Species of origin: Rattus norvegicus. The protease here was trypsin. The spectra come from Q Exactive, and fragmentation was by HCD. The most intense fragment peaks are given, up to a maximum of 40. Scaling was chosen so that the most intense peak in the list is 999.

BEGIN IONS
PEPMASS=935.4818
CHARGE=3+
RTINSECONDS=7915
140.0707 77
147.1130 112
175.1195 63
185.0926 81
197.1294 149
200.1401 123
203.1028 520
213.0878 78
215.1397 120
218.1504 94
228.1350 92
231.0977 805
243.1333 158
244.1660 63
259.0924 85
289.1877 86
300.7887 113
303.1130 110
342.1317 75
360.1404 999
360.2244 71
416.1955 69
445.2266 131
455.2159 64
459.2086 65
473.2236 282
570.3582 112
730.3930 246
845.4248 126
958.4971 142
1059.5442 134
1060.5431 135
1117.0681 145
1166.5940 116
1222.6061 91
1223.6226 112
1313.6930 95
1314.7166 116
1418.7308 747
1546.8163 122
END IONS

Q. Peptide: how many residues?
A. Residues: 26.

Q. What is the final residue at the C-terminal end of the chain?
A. K (lysine).

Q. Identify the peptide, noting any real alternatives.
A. {"TEEIVNGMIEAAKPVYTLDC(cam)PLAAAK": "firm, 99%"}

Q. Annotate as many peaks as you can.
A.
ion	m/z
y_1 +K	147.1130
y_2 +A	218.1504
y_3 +A	289.1877
y_4 +A	360.2244
y_6 +PL	570.3582
y_7 +C(cam)	730.3930
y_8 +D	845.4248
y_9 +L	958.4971
y_10 +T	1059.5442
y_11 +Y	1222.6061
y_13 +PV	1418.7308
y_14 +K	1546.8163
y_21++	1117.0681
y_22++ +V	1166.5940
b_2 +TE	231.0977
b_3 +E	360.1404
b_4 +I	473.2236
y_2-H2O	200.1401
b_2-H2O	213.0878
b_3-H2O	342.1317
b_4-H2O	455.2159
a_2	203.1028
a_4	445.2266
internal PV	197.1294
internal TL	215.1397
internal EI	243.1333
internal EE	259.0924
internal NGM	303.1130
internal NGMI	416.1955
y_10 13C	1060.5431